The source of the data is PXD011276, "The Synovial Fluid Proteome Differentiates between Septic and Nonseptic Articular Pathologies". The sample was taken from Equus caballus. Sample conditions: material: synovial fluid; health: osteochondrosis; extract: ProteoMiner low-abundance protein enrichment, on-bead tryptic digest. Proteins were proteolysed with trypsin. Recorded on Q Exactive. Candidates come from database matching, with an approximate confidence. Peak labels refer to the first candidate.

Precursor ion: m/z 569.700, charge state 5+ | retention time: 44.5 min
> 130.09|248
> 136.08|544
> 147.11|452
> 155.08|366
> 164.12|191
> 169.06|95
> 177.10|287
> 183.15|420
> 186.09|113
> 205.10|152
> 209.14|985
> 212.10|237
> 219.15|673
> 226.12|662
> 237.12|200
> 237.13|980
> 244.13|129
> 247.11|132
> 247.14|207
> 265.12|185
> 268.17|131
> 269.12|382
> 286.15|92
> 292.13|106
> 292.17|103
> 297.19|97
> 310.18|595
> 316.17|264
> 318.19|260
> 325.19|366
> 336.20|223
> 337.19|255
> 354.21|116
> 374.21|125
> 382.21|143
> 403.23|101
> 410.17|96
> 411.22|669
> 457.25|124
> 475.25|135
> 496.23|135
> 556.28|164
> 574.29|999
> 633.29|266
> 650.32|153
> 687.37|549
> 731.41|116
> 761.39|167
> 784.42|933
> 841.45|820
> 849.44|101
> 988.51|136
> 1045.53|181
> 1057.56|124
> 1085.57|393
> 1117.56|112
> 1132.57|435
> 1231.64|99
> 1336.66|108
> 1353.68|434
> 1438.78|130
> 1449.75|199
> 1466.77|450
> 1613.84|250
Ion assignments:
y1 +K 147.11
y2 +Y 310.18
y3 +T 411.22
y4 +Y 574.29
y5 +L 687.37
y6 +P 784.42
y7 +G 841.45
y8 +F 988.51
y9 +G 1045.53
y10 +S 1132.57
y11 +V 1231.64
b2 +HV 237.13
b3 +V 336.20
b4 +C[Carbamidomethyl] 496.23
b5 +H 633.29
b6 +K 761.39
b9 +PQV 1085.57
b12 +PNG 1353.68
b13 +I 1466.77
b14 +F 1613.84
y1-17 130.09
y2-18 292.17
y4-18 556.28
b3-18 318.19
b12-17 1336.66
b13-17 1449.75
a2 209.14
a13 1438.78
internal-GP 155.08
internal-GF-28 177.10
internal-GF 205.10
internal-PN 212.10
internal-FV-28 219.15
internal-PQ 226.12
internal-YT-28 237.12
internal-VSG 244.13
internal-YT-18 247.11
internal-FV 247.14
internal-YT 265.12
internal-GPL 268.17
internal-PNG 269.12
internal-SGF 292.13
internal-PQV 325.19
internal-KPQ 354.21
internal-PLY 374.21
internal-PNGI 382.21
internal-PLYT 475.25
imm(Y) 136.08
Peptide candidates:
1. HVVC[Carbamidomethyl]HKPQVPNGIFVSGFGPLYTYK	99%
Formula: C134H198N34O33S
Monoisotopic mass: 2843.4581 Da
Explained intensity: 87%
Source protein: Complement component 4 binding protein alpha (C4BPA, A0A3Q2HVB6)
Protein positions: 354-378
Neutral mass: 2843.464 Da